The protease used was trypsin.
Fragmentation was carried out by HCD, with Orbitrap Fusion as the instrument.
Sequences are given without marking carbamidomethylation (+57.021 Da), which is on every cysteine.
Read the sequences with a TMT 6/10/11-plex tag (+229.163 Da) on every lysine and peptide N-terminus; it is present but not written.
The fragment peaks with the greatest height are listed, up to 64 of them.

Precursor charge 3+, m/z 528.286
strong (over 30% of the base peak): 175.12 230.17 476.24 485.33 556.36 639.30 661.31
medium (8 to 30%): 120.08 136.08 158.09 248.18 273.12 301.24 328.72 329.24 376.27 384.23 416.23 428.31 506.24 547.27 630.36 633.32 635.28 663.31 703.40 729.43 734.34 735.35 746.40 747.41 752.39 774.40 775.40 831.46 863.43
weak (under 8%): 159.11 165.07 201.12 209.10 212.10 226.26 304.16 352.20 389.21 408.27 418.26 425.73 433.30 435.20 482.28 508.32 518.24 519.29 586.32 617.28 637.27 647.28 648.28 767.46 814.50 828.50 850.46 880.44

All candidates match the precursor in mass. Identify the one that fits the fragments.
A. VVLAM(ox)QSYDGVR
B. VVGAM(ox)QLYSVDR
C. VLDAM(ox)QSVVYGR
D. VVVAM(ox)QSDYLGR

Select B (VVGAM(ox)QLYSVDR).

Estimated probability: 99%
What each peak is:
136.08	imm Y
158.09	y1-NH3
175.12	y1
230.17	whole tag
273.12	y2-NH3
301.24	a1
329.24	b1
389.21	y3
428.31	b2
476.24	y4
485.33	b3
556.36	b4
639.30	y5
703.40	b5
752.39	y6
767.46	b6-CH4SO
831.46	b6
863.43	y7-NH3